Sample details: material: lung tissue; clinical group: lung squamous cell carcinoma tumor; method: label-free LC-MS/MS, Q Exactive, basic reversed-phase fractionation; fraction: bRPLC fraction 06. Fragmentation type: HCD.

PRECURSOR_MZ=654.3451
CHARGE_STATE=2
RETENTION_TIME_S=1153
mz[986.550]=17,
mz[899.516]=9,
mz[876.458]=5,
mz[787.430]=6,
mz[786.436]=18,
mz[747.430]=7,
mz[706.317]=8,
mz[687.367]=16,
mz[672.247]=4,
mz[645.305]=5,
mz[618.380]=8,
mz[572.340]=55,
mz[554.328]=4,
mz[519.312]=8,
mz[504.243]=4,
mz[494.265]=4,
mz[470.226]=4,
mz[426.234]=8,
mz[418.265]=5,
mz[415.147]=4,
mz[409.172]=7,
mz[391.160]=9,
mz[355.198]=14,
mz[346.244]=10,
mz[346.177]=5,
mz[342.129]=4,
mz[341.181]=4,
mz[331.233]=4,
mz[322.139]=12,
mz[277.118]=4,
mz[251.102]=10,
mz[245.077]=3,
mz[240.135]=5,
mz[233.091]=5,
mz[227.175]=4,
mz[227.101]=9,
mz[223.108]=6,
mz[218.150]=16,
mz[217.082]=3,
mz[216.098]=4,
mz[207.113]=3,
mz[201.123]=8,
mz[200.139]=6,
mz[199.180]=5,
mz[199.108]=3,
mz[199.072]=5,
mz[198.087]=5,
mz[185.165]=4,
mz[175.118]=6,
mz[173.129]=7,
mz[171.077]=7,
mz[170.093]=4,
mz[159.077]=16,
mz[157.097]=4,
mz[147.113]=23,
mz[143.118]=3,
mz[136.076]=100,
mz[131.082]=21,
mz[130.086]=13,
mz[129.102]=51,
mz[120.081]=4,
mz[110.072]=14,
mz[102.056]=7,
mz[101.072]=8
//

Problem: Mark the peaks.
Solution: Y immonium at 136.076, y5 at 572.340, y1-H2O at 129.102, y1 at 147.113, a2 at 131.082, y7 at 786.436, y9 at 986.550, y6 at 687.367, b2 at 159.077, y2 at 218.150, internal PEK at 355.198, y1-NH3 at 130.086, b3 at 322.139, internal YS at 251.102, y3 at 346.244, b4-H2O at 391.160, internal PE at 227.101, y8 at 899.516, y2-NH3 at 201.123, internal PEKA at 426.234, E immonium at 102.056, b4 at 409.172, internal YS-CO at 223.108, y2-H2O at 200.139, internal YS-H2O at 233.091, internal DPEK at 470.226, internal DPE at 342.129, b5-H2O at 504.243, y5-H2O at 554.328, internal PE-CO at 199.108

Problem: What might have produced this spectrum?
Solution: SAYSLVDPEKAK (prob. 0.99)

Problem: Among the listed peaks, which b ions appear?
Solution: b2, b3 and b4.

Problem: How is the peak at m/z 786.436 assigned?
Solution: For m/z 786.436, the assignment is y7: the last 7 residues (VDPEKAK), charge 1+.